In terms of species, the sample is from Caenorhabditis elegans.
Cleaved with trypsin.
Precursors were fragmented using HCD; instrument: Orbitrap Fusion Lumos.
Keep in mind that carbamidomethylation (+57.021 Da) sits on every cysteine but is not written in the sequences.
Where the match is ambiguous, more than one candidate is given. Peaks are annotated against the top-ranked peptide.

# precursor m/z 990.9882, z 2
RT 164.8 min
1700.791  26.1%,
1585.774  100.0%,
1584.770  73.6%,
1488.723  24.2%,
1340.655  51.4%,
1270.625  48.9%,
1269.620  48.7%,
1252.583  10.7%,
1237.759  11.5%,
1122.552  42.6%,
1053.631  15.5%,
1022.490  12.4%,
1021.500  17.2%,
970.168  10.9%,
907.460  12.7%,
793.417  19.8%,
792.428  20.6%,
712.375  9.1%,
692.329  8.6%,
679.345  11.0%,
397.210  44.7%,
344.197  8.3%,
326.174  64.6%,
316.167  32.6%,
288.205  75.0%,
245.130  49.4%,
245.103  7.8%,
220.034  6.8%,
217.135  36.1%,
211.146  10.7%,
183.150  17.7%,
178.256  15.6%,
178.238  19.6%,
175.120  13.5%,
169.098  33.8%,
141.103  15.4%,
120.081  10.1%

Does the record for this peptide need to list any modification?
No, there is none to report.

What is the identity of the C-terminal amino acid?
The residue is arginine (R).

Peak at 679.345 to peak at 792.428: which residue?
Gap 113.083: leucine or isoleucine (L/I), residue mass 113.084.

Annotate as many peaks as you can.
- y1, 175.12
- y2, 288.21
- y5, 679.35
- y6, 792.43
- y7, 907.46
- y8, 1021.50
- y9, 1122.55
- y10, 1269.62
- y11, 1340.66
- y13, 1584.77
- b2, 169.10
- b4, 397.21
- b7, 712.38
- y10-NH3, 1252.58
- a2, 141.10
- PI-CO internal, 183.15
- PI internal, 211.15
- PF-CO internal, 217.14
- PF internal, 245.13
- PFA internal, 316.17
- PID internal, 326.17
- immonium F, 120.08
- y10 13C, 1270.63
- y13 13C, 1585.77

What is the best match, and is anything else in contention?
APIDPFAFTNDLEFDLR
Est. probability: 0.99